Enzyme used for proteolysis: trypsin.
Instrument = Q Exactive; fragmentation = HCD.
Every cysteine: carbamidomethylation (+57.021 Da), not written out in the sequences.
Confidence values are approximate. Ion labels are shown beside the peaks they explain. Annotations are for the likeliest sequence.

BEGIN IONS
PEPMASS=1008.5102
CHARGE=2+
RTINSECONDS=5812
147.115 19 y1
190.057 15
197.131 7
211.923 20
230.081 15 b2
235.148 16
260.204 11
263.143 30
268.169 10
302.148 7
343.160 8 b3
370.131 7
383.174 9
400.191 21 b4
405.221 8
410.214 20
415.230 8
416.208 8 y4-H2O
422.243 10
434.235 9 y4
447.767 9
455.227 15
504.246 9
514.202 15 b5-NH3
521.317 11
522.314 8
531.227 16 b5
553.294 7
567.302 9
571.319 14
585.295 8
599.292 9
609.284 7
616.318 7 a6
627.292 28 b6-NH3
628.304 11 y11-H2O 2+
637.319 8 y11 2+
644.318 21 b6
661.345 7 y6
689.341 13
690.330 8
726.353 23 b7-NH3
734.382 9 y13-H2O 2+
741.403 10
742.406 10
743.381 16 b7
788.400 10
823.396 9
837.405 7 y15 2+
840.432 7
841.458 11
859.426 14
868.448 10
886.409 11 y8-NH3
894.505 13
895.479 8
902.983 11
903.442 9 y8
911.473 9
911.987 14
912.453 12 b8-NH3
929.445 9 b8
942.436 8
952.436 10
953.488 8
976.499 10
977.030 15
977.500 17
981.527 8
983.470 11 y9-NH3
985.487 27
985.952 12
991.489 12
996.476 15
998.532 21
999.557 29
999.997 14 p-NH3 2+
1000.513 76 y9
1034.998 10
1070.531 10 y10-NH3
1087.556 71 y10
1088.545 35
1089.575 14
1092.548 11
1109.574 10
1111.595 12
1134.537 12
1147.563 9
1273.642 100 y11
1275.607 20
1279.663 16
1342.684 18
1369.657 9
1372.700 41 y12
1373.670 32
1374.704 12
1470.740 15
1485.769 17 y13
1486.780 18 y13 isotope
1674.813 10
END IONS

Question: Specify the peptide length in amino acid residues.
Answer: Residue count: 18.

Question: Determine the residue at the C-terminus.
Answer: K (lysine).

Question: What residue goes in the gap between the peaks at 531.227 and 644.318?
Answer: Gap of 113.091 observed, consistent with residue mass 113.084 for leucine or isoleucine (L/I).

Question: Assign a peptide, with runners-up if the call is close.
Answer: DNLGMLVWSPNQNLSEAK
Confidence in the match: 99%

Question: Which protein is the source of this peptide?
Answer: REST corepressor 1 (RCOR1, Q9UKL0), residues 131 to 148.

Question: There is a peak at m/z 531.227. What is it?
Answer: m/z 531.227 is labelled b5, which refers to the first 5 residues (DNLGM), charge 1+.

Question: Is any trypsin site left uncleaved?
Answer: Zero missed sites.

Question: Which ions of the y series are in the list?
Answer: y1, y4, y6, y8, y9, y10, y11, y12, y13 and y15.